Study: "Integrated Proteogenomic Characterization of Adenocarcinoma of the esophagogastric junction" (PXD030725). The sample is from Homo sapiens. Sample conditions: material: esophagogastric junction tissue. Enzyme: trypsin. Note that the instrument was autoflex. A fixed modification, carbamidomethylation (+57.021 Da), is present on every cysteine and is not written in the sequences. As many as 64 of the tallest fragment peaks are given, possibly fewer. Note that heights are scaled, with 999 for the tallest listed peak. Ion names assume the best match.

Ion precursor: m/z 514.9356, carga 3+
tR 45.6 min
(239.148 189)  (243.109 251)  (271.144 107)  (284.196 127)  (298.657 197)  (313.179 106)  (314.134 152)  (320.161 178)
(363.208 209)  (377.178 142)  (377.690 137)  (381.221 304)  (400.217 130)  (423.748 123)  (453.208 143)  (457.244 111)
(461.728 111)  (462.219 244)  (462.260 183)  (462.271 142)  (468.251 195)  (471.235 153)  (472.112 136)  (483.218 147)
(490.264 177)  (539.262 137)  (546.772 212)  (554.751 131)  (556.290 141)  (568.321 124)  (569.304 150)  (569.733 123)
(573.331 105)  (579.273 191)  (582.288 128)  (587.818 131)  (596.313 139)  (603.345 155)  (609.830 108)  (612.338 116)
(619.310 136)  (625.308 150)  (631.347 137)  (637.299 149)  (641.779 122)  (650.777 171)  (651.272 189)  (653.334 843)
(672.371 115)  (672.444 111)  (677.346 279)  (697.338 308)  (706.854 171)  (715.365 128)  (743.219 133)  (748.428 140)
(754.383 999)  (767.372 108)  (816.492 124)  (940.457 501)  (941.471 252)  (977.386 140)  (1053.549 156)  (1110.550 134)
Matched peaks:
- 381.221: y3
- 468.251: y4
- 596.313: y5
- 298.657: y5²⁺
- 653.334: y6
- 754.383: y7
- 377.690: y7²⁺
- 940.457: y8
- 1053.549: y9
- 1110.550: y10
- 715.365: y13²⁺
- 490.264: b5
- 603.345: b6
- 579.273: y5-NH3
- 461.728: y8-H2O²⁺
- 462.219: y8-NH3²⁺
- 546.772: y10-H2O²⁺
- 706.854: y13-NH3²⁺
- 462.271: a5
- 320.161: int. GYV
- 377.178: int. GYVG
Best match: IGYVGLWTGQSPHK
Match confidence: 99%
Modified residues: none | Monoisotopic mass: 1541.7991 Da | Intensity explained: 46% | Bond coverage: 9 of 13 | Taxon: Homo sapiens | Specificity: one end was not made by the enzyme | Order not shown by the fragments: G2-V4, P12-K14